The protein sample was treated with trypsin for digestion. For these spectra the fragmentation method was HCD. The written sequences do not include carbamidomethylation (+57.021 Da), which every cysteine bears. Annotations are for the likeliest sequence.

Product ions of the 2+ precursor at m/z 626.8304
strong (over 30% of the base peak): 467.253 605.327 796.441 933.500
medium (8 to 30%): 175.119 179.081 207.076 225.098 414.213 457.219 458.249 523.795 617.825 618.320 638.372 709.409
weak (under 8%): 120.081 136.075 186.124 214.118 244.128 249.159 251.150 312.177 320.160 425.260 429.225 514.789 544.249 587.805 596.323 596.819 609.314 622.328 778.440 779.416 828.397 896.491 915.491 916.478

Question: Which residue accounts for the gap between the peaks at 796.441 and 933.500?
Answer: The distance between the peaks is 137.059, which fits the residue mass of histidine (H), 137.059.

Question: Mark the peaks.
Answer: 796.441 is y7, 467.253 is y8^2, 933.500 is y8, 709.409 is y6, 458.249 is y8-H2O^2, 207.076 is b1, 523.795 is y9^2, 175.119 is y1, 618.320 is precursor-NH3^2, 638.372 is y5, 179.081 is a1, 457.219 is b3, 617.825 is precursor-H2O^2, 225.098 is internal HS, 425.260 is y3, 312.177 is y2, 136.075 is imm. Y, 251.150 is internal IH, 186.124 is internal NV-CO, 514.789 is y9-H2O^2, 779.416 is y7-NH3, 916.478 is y8-NH3, 544.249 is b4, 915.491 is y8-H2O, 214.118 is internal NV, 429.225 is a3, 828.397 is b7, 320.160 is b2

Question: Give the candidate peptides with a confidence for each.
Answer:
1. [Carbamyl]-YIHSANVLHR, 99%

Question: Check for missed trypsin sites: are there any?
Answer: Zero.

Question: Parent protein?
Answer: Mitogen-activated protein kinase 1 (MAPK1, P28482), residues 139 to 148 (not unique: other genes encoding it, 3).

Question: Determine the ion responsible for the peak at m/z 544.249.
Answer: The m/z 544.249 peak is b4, meaning the first 4 residues (YIHS), charge 1+.